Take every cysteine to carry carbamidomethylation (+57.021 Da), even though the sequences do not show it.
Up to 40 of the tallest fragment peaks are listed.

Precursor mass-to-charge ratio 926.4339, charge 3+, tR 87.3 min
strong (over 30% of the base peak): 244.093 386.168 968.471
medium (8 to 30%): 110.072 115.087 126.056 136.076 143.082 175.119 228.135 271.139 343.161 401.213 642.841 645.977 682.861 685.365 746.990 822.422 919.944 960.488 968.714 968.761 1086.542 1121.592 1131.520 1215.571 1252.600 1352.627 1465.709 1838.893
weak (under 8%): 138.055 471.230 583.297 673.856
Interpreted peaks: 175.119 y1 +R; 401.213 y3 +PE; 685.365 y6 +ANV; 822.422 y7 +H; 1086.542 y9 +TY; 1215.571 y10 +E; 1352.627 y11 +H; 1465.709 y12 +L; 1838.893 y15 +PEF; 919.944 y15^2; 968.471 y16^2 +P; 143.082 b1 +[+43.0058]-V; 271.139 b2 +Q; 386.168 b3 +D; 1131.520 y19-NH3^2; 115.087 a1; 228.135 int IN; 244.093 int QD; 343.161 int DIN; 110.072 imm H; 136.076 imm Y
ID: [+43.0058]-VQDINDNPPEFLHETYHANVPER, probability 75%; else another sequence or form, probability 25%
Measured neutral mass: 2776.280 Da

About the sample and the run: Sample origin: Homo sapiens. Experimental condition: material: urine; method: Orbitrap Exploris 480, FAIMS 3 compensation voltages, 180 min gradient. The protease here was trypsin. Ion dissociation was performed by HCD.